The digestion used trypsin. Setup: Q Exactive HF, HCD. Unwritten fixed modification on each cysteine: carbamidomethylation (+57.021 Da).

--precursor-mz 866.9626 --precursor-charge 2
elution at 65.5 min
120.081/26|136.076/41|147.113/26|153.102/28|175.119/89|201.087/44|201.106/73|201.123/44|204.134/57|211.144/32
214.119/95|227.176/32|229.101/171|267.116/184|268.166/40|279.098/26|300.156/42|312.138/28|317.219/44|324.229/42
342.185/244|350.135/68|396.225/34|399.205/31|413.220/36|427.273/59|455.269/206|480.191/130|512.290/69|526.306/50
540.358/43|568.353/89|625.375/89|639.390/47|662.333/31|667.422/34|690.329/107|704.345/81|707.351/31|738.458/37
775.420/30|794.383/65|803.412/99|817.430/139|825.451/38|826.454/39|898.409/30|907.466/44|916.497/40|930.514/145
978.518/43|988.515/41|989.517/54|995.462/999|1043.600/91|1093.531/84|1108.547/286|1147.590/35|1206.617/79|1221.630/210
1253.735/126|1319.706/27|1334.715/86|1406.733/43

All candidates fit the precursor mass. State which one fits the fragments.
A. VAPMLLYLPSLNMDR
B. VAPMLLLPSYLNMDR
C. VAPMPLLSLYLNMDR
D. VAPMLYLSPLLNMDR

B, VAPMLLLPSYLNMDR. The matched b and y ions number 9 for A, 12 for B, 5 for C and 7 for D.

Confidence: confident, 99%
Identified fragments: Y immonium (136.076); b2-H2O (153.102); y1 (175.119); b3 (268.166); LLP internal (324.229); PML internal (342.185); b4 (399.205); APML internal (413.220); PMLL internal (455.269); b5 (512.290); PMLLL internal (568.353); b6 (625.375); b7 (738.458); y14++ (817.430); y7 (898.409); y8 (995.462); y9 (1108.547); y10 (1221.630); y11 (1334.715)
Probable second peptide in the scan: EVASGLM(+15.99)SSDDAAEASAYFDFVIGK (3+), giving y1 (147.113); y2 (204.134); b3 (300.156); y3 (317.219); y7 (825.451); y8 (988.515)